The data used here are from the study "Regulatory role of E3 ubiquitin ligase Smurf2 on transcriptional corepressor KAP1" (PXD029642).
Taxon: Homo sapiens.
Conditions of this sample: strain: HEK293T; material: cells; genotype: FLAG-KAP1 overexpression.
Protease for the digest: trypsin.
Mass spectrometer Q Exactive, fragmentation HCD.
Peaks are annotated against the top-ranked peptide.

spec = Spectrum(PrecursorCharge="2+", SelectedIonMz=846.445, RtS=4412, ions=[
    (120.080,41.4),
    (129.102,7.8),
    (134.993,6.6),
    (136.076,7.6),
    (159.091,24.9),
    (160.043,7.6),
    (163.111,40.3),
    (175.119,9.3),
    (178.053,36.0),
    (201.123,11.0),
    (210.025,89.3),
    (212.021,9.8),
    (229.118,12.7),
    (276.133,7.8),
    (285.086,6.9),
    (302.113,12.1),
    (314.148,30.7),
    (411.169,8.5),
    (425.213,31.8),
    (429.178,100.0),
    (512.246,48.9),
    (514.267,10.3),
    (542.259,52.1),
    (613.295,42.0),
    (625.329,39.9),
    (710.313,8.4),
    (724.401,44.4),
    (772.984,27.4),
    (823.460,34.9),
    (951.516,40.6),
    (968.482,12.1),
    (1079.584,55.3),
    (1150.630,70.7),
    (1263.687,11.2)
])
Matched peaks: y1 (175.119), y3 (425.213), y4 (512.246), y5 (625.329), y6 (724.401), y7 (823.460), y8 (951.516), y9 (1079.584), y10 (1150.630), y11 (1263.687), b2 (314.148), b3 (429.178), b4 (542.259), b5 (613.295), b8 (968.482), b3-H2O (411.169), a4 (514.267), int LS (201.123), int DL (229.118), int WD (302.113), imm Y (136.076), imm W (159.091)
Suggested sequence: (fo)-VWDLAQQVVLSSYR [0.90]
Modifications: formylation on the N-terminus
Monoisotopic mass: 1690.8679 Da
Intensity explained: 71%
Protein match: Methylosome protein WDR77 (WDR77, Q9BQA1)
Protein positions: 151-164
Taxon: Homo sapiens